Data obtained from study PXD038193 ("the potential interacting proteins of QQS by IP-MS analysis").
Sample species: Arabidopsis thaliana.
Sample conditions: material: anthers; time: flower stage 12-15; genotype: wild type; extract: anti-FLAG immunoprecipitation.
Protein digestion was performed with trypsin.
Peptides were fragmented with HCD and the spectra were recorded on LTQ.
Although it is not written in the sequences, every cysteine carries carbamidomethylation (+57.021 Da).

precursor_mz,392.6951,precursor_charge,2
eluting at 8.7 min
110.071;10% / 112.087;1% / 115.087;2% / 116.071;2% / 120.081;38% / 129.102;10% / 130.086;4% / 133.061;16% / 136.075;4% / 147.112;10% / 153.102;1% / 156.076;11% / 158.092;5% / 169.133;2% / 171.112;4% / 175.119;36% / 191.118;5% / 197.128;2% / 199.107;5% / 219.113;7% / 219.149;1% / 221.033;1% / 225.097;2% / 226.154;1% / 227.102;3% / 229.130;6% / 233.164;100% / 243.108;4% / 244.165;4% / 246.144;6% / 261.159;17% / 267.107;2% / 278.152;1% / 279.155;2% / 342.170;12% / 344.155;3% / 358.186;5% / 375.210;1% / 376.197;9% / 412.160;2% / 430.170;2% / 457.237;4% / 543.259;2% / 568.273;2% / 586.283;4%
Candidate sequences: {"TPELTSH": "99%"}
PTMs: none
Formula: C33H53N9O13
Calculated monoisotopic mass: 783.3763 Da
Backbone bonds with an ion: 6 of 6
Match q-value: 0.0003
Peptide ends: one end was not made by the enzyme
Residues the ladder does not order: none
Assigned peaks: [(342.170, "y6++"), (156.076, "y1"), (110.071, "immonium H"), (199.107, "b2"), (243.108, "y2"), (171.112, "a2"), (457.237, "y4"), (586.283, "y5"), (344.155, "y3"), (568.273, "y5-H2O"), (225.097, "y2-H2O")]